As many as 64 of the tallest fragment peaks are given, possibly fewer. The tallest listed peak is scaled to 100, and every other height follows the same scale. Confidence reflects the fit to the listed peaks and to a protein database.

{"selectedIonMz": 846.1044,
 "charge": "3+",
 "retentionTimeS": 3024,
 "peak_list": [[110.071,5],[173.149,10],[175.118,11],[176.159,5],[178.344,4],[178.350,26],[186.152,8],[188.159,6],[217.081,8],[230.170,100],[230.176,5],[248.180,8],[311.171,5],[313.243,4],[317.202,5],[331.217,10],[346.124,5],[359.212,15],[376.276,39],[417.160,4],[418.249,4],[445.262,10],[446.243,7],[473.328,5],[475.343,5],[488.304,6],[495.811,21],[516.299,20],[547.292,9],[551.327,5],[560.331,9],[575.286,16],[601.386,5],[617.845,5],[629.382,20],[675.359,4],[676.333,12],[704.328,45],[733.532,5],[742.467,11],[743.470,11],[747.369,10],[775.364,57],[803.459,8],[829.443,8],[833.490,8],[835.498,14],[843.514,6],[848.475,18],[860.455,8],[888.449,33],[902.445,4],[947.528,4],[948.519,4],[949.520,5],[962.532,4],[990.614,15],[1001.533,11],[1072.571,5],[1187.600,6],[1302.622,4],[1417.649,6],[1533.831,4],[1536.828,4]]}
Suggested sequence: (tmt)-ESEEAILADDDEPC(cam)K(tmt)K(tmt), 99%
Modified residues: a TMT 6/10/11-plex tag on the N-terminus, carbamidomethylation on C14, a TMT 6/10/11-plex tag on K15 and a TMT 6/10/11-plex tag on K16 | Precursor mass error: -2.7 ppm | Protein: Remodeling and spacing factor 1 (RSF1, Q96T23) | Location: 881-896 | Species: Homo sapiens | Measured neutral mass: 2535.291 Da
What each peak is:
mz,ion
376.276,y1
733.532,y2
990.614,y4
495.811,y4(2+)
560.331,y5(2+)
617.845,y6(2+)
675.359,y7(2+)
359.212,b1
446.243,b2
575.286,b3
704.328,b4
775.364,b5
888.449,b6
1001.533,b7
1072.571,b8
1187.600,b9
1302.622,b10
1417.649,b11
551.327,y5-18(2+)
331.217,a1
418.249,a2
547.292,a3
676.333,a4
747.369,a5
860.455,a6
217.081,SE internal
346.124,SEE internal
417.160,SEEA internal
230.170,cleaved tag

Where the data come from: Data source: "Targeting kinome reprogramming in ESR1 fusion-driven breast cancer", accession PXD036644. The study's record names Homo sapiens and Mus musculus. Experimental condition: material: patient-derived xenograft tumor; clinical group: ER-positive breast cancer; fraction: 05. For digestion, trypsin was used. The instrument was LTQ Orbitrap, and the fragmentation method was HCD.